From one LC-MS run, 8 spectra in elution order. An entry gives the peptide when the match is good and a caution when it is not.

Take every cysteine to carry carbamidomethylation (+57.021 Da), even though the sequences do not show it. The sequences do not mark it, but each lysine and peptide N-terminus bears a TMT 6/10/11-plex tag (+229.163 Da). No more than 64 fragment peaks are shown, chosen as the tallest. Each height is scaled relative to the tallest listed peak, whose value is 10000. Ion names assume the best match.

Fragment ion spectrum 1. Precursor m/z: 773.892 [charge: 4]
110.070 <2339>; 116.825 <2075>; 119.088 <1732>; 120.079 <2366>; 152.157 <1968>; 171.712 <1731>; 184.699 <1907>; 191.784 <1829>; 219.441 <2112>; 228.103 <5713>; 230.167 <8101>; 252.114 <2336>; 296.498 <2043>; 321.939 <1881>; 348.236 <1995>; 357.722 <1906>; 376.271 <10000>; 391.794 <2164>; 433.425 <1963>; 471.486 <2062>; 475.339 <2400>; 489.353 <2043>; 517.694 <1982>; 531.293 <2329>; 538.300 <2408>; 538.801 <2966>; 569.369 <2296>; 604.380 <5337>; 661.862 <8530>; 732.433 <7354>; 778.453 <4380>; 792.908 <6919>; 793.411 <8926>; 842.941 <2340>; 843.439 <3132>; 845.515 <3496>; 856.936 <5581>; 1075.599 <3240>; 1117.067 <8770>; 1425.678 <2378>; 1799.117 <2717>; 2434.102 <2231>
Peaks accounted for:
* 120.079 = Imm-F
* 230.167 = whole tag
* 376.271 = y1
* 475.339 = y2
* 604.380 = y3
* 661.862 = b7²⁺
* 732.433 = y4
* 792.908 = b9²⁺
* 793.411 = b9²⁺ M+1
* 845.515 = y5
* 856.936 = b10²⁺
Call: SYLEKQDFDQMM(ox)QEIQEVK (uncertain, 50%) or SYLEKQDFDQM(ox)MQEIQEVK (outside chance, 35%)
Too few site-determining ions to place the modification firmly.

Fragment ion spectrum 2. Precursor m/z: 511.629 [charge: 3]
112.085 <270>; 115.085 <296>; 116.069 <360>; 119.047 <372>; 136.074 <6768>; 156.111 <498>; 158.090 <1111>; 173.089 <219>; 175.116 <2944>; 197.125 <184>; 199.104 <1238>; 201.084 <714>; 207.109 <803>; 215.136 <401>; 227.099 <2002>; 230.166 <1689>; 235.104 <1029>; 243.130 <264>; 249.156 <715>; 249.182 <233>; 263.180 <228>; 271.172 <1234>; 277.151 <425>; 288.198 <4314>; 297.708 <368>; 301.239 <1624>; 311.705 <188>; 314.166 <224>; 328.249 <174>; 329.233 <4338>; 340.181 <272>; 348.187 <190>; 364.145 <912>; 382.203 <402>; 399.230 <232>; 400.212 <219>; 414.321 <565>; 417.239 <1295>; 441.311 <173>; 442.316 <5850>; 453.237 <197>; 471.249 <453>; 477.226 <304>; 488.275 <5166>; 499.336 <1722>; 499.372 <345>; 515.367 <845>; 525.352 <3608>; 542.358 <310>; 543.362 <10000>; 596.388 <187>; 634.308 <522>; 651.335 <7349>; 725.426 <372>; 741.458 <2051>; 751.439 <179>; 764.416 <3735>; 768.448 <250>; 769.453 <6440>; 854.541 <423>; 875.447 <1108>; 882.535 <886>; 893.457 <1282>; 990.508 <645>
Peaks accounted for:
* 112.085 = Imm-R-NH3
* 136.074 = Imm-Y
* 158.090 = y1-NH3
* 173.089 = int AE-CO
* 175.116 = y1
* 197.125 = int LT-H2O
* 199.104 = int TP
* 201.084 = int AE
* 207.109 = int YA-CO
* 215.136 = int LT
* 227.099 = int PE
* 230.166 = whole tag
* 235.104 = int YA
* 243.130 = int EL
* 249.156 = int LY-CO
* 271.172 = y2-NH3
* 277.151 = int LY
* 288.198 = y2
* 301.239 = a1
* 314.166 = int AEL
* 329.233 = b1
* 340.181 = int PEL
* 348.187 = int LYA
* 364.145 = int YAE
* 399.230 = y3-H2O
* 400.212 = y3-NH3
* 414.321 = a2
* 417.239 = y3
* 442.316 = b2
* 471.249 = y4-NH3
* 477.226 = int ELYA
* 488.275 = y4
* 515.367 = a3
* 525.352 = b3-H2O
* 543.362 = b3
* 634.308 = y5-NH3
* 651.335 = y5
* 741.458 = a5
* 751.439 = b5-H2O
* 764.416 = y6
* 769.453 = b5
* 854.541 = a6
* 875.447 = y7-H2O
* 882.535 = b6
* 893.457 = y7
* 990.508 = y8
Call: VLTPELYAELR (secure, 99%)
Intensity explained: 93%
Backbone bonds with an ion: 10 of 10

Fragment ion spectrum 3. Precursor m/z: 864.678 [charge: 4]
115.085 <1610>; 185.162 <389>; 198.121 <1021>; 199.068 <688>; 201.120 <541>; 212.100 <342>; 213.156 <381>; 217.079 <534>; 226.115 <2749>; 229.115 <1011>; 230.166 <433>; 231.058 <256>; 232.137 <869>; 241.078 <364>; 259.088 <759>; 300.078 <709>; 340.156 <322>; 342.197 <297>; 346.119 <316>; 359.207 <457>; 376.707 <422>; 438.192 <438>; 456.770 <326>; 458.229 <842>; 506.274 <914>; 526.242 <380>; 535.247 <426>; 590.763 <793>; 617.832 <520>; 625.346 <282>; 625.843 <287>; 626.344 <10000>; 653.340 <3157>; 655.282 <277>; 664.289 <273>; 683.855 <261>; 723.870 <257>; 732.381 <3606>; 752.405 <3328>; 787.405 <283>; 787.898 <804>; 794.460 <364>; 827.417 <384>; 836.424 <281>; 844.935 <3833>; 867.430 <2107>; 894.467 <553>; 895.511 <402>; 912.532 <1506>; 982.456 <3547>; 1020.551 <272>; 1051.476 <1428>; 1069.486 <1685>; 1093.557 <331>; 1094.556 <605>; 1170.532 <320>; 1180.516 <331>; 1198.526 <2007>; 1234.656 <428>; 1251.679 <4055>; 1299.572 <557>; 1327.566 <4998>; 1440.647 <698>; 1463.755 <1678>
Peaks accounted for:
* 185.162 = int IV-CO
* 198.121 = int PQ-CO
* 199.068 = int SE-H2O
* 201.120 = int VE-CO
* 212.100 = int PN
* 213.156 = int IV
* 217.079 = int SE
* 226.115 = int PQ
* 229.115 = int VE
* 230.166 = whole tag
* 231.058 = int DD
* 232.137 = y2
* 241.078 = int EE-H2O
* 259.088 = int EE
* 340.156 = int PNQ
* 342.197 = int EIV
* 346.119 = int SEE
* 359.207 = b1
* 438.192 = int PQPD
* 456.770 = y6²⁺
* 458.229 = y4
* 506.274 = b2
* 617.832 = y9-NH3²⁺
* 625.346 = a3
* 626.344 = y9²⁺
* 653.340 = b3
* 683.855 = y10²⁺
* 723.870 = y11-NH3²⁺
* 732.381 = y11²⁺
* 752.405 = b4
* 787.405 = y12-H2O²⁺
* 787.898 = y12-NH3²⁺
* 794.460 = int PNQPK
* 836.424 = y13-NH3²⁺
* 844.935 = y13²⁺
* 867.430 = b5
* 894.467 = y14²⁺
* 895.511 = y6-NH3
* 912.532 = y6
* 982.456 = b6
* 1051.476 = b7-H2O
* 1069.486 = b7
* 1170.532 = a8
* 1180.516 = b8-H2O
* 1198.526 = b8
* 1234.656 = y9-NH3
* 1251.679 = y9
* 1299.572 = a9
* 1327.566 = b9
* 1440.647 = b10
* 1463.755 = y11
Call: EFFVDDSEEIVEVPQPDPNQPKPEGR (secure, 99%)
Intensity explained: 91%
Backbone bonds with an ion: 18 of 25

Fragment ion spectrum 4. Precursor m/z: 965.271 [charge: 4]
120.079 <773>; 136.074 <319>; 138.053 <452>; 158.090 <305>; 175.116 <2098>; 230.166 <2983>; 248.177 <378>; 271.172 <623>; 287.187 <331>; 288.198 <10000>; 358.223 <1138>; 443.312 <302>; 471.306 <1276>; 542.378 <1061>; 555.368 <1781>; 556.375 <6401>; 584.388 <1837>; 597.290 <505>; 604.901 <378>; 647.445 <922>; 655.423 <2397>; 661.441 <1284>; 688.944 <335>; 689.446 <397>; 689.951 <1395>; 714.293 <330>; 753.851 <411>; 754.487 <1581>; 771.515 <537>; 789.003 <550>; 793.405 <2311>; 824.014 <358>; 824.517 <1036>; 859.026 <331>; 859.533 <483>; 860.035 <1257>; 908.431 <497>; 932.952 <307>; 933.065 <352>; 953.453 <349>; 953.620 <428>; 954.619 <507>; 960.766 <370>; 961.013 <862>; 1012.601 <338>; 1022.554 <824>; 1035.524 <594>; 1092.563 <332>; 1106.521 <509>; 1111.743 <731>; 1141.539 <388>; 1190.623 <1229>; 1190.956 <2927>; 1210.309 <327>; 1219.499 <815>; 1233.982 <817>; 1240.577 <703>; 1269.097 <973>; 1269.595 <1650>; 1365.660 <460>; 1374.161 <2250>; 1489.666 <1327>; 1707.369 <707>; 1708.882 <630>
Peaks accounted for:
* 120.079 = Imm-F
* 136.074 = Imm-Y
* 158.090 = y1-NH3
* 175.116 = y1
* 230.166 = whole tag
* 271.172 = y2-NH3
* 287.187 = b1
* 288.198 = y2
* 358.223 = b2
* 443.312 = a3
* 471.306 = b3
* 556.375 = b7²⁺
* 584.388 = b4
* 597.290 = y9²⁺
* 604.901 = b8²⁺
* 655.423 = b5
* 661.441 = b9²⁺
* 689.951 = b10²⁺
* 714.293 = int PSERED
* 753.851 = y12²⁺
* 754.487 = b6
* 789.003 = b12²⁺
* 793.405 = y6
* 824.517 = b13²⁺
* 860.035 = b14²⁺
* 908.431 = y7
* 953.453 = y16²⁺
* 960.766 = precursor-H2O⁴⁺
* 961.013 = precursor-NH3⁴⁺
* 1012.601 = b17²⁺
* 1022.554 = b26³⁺
* 1035.524 = y26³⁺
* 1111.743 = b7
* 1141.539 = y20²⁺
* 1190.956 = b30³⁺
* 1240.577 = y22²⁺
* 1269.097 = y23²⁺
* 1269.595 = y23²⁺ M+1
* 1365.660 = y25-NH3²⁺
* 1374.161 = y25²⁺
* 1489.666 = y12-NH3
Call: GALLAVKPLGPTAAFSASQIPSEREDVQYDLR (secure, 99%)
Intensity explained: 80%
Backbone bonds with an ion: 21 of 31

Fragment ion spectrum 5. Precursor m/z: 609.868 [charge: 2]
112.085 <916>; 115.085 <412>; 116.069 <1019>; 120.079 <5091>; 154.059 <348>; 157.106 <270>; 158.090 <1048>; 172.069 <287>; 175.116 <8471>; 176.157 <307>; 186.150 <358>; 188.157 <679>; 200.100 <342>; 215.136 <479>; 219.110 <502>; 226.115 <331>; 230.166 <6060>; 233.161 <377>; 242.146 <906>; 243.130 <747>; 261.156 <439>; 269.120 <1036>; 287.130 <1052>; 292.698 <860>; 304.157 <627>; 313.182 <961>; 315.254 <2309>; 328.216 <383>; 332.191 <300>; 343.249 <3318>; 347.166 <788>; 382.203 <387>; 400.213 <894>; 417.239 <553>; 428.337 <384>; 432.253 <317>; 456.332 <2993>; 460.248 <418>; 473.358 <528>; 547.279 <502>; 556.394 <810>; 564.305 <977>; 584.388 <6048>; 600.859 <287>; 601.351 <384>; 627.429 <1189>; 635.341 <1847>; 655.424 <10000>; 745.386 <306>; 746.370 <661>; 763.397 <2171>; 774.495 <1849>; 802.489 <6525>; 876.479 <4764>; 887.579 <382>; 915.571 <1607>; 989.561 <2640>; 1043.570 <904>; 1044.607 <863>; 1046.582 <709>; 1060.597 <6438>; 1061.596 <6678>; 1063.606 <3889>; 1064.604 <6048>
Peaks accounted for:
* 112.085 = Imm-R-NH3
* 120.079 = Imm-F
* 157.106 = y1-H2O
* 158.090 = y1-NH3
* 175.116 = y1
* 200.100 = int QA
* 215.136 = int LE-CO
* 219.110 = int AF
* 230.166 = whole tag
* 233.161 = int FL-CO
* 242.146 = int LQ
* 243.130 = int LE
* 261.156 = int FL
* 287.130 = y2-NH3
* 304.157 = y2
* 313.182 = int LQA
* 315.254 = a1
* 332.191 = int AFL
* 343.249 = b1
* 347.166 = int QAF
* 382.203 = y6²⁺
* 400.213 = y3-NH3
* 417.239 = y3
* 428.337 = a2
* 456.332 = b2
* 460.248 = int LQAF
* 547.279 = y4-NH3
* 556.394 = a3
* 564.305 = y4
* 584.388 = b3
* 600.859 = precursor-H2O²⁺
* 601.351 = precursor-NH3²⁺
* 627.429 = a4
* 635.341 = y5
* 655.424 = b4
* 745.386 = y6-H2O
* 746.370 = y6-NH3
* 763.397 = y6
* 774.495 = a5
* 802.489 = b5
* 876.479 = y7
* 887.579 = a6
* 915.571 = b6
* 1044.607 = b7
Call: LLQAFLER (secure, 99%)
Intensity explained: 71%
Backbone bonds with an ion: 7 of 7

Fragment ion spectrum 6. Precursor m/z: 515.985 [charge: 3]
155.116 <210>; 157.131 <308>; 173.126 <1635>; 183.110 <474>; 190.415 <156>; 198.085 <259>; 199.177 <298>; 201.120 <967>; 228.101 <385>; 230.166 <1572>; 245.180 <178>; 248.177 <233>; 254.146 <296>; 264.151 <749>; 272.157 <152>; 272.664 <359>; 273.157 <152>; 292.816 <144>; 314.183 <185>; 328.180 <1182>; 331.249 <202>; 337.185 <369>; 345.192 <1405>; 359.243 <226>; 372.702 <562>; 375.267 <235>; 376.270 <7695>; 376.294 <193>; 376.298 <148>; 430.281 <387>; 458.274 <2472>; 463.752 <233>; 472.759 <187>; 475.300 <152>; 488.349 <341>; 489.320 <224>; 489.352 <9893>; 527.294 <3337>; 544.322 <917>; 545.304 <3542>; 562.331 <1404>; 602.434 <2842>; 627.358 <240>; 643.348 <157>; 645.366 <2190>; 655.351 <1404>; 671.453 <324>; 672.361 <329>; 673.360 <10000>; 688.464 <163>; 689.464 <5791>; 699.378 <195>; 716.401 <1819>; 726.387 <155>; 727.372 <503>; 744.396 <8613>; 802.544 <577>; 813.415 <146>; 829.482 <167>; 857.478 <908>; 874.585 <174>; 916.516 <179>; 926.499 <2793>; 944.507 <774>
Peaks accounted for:
* 173.126 = int LS-CO
* 183.110 = int LS-H2O
* 201.120 = int LS
* 230.166 = whole tag
* 245.180 = y2²⁺
* 254.146 = int ALS-H2O
* 272.157 = int ALS
* 345.192 = b1
* 359.243 = y1-NH3
* 376.270 = y1
* 430.281 = a2
* 458.274 = b2
* 489.352 = y2
* 527.294 = b3-H2O
* 545.304 = b3
* 602.434 = y3
* 645.366 = a4
* 655.351 = b4-H2O
* 671.453 = y4-H2O
* 673.360 = b4
* 689.464 = y4
* 716.401 = a5
* 726.387 = b5-H2O
* 727.372 = b5-NH3
* 744.396 = b5
* 802.544 = y5
* 829.482 = a6
* 857.478 = b6
* 916.516 = a7
* 926.499 = b7-H2O
* 944.507 = b7
Call: DLSQALSLIK (secure, 99%)
Intensity explained: 87%
Backbone bonds with an ion: 9 of 9

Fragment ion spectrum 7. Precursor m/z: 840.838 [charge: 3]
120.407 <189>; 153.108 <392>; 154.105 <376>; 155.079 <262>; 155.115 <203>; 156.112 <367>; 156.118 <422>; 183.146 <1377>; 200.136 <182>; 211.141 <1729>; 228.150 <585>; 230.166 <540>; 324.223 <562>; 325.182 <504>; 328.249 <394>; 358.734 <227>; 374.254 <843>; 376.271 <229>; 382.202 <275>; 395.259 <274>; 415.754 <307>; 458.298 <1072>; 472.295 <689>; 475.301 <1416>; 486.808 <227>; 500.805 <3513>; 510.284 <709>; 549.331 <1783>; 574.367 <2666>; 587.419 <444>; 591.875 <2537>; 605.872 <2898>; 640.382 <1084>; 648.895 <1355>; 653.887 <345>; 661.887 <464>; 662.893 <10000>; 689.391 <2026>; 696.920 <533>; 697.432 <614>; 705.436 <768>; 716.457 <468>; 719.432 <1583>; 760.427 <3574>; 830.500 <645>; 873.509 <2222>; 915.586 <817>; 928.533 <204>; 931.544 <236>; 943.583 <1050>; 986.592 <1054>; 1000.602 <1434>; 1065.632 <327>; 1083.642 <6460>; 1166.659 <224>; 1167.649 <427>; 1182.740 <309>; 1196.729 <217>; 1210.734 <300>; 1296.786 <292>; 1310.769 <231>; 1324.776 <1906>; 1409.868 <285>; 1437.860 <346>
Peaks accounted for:
* 230.166 = whole tag
* 358.734 = b2²⁺
* 472.295 = b5²⁺
* 500.805 = b6²⁺
* 587.419 = b1
* 716.457 = b2
* 915.586 = a5
* 943.583 = b5
* 1000.602 = b6
Call: KEGIGGFYKGIAPNLIR (favoured, 80%) or KEGGIGFYKGIAPNLIR (outside chance, 5%)
The order of two neighbouring residues is in doubt.

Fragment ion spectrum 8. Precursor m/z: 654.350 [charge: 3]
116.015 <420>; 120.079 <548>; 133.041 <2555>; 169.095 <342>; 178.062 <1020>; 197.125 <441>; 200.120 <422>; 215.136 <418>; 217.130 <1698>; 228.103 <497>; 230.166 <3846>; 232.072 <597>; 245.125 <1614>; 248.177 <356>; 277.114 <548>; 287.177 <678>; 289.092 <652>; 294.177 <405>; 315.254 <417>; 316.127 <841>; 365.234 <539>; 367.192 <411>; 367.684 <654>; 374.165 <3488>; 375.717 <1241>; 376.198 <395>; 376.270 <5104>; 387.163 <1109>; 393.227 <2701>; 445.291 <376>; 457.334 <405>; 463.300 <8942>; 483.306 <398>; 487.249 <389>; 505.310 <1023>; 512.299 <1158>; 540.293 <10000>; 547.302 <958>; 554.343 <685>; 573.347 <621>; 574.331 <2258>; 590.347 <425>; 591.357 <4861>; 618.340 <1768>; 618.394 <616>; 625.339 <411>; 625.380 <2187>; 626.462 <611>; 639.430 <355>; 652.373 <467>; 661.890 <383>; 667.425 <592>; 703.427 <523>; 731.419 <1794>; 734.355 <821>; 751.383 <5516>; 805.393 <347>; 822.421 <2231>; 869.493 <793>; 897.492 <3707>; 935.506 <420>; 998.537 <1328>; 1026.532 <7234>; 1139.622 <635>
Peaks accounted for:
* 120.079 = Imm-F
* 133.041 = Imm-C(cam)
* 217.130 = int PF-CO
* 230.166 = whole tag
* 232.072 = int AC
* 245.125 = int PF
* 277.114 = int FE
* 287.177 = y3-H2O²⁺
* 289.092 = int CQ
* 365.234 = a1
* 367.192 = y4-H2O²⁺
* 367.684 = y4-NH3²⁺
* 374.165 = int PFE
* 376.198 = y4²⁺
* 376.270 = y1
* 393.227 = b1
* 445.291 = y2-H2O
* 463.300 = y2
* 487.249 = int LPFE
* 512.299 = a2
* 540.293 = b2
* 573.347 = y3-H2O
* 574.331 = y3-NH3
* 591.357 = y3
* 625.380 = a3
* 734.355 = y4-NH3
* 751.383 = y4
* 805.393 = y5-NH3
* 822.421 = y5
* 869.493 = a5
* 897.492 = b5
* 935.506 = y6
* 998.537 = a6
* 1026.532 = b6
* 1139.622 = b7
Call: YFLPFELACQSK (secure, 99%)
Intensity explained: 80%
Backbone bonds with an ion: 9 of 11

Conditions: Taxonomy: Mus musculus. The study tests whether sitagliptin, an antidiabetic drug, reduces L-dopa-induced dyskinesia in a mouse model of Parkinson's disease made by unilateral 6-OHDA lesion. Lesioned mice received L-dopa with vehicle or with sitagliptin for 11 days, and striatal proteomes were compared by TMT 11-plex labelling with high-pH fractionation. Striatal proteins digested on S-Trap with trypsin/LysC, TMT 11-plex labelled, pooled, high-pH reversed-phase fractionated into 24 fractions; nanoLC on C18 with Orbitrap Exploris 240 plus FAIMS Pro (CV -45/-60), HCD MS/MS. The digesting enzyme was trypsin. The measurements used Orbitrap Exploris 240 as the mass spectrometer and HCD for fragmentation.